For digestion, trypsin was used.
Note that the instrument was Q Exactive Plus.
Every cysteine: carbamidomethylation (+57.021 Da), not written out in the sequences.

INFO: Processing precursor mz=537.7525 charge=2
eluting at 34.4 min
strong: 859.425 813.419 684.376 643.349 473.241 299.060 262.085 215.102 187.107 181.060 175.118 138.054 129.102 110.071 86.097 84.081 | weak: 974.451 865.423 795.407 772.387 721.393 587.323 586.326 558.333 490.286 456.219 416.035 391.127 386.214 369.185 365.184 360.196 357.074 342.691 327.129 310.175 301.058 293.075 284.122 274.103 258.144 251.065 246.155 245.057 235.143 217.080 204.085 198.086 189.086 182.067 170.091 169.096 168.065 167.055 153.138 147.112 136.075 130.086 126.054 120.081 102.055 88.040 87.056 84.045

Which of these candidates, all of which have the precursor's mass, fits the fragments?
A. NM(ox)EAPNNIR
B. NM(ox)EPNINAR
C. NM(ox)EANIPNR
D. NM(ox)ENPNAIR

B

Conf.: 0.99
Annotation: 684.376 y6, 262.085 b2, 813.419 y7, 86.097 imm. L/I, 175.118 y1, 245.057 b2-NH3, 102.055 imm. E, 360.196 y3, 198.086 b2-CH4SO, 587.323 y5, 342.691 y6 2+, 795.407 y7-H2O, 391.127 b3, 87.056 a1, 246.155 y2, 327.129 b3-CH4SO, 84.045 imm. E-H2O
Probable second peptide in the scan: VDSEGISPNR/2 at m/z 537.26, with 215.102 b2, 386.214 y3, 473.241 y4, 586.326 y5, 643.349 y6, 772.387 y7, 859.425 y8, 974.451 y9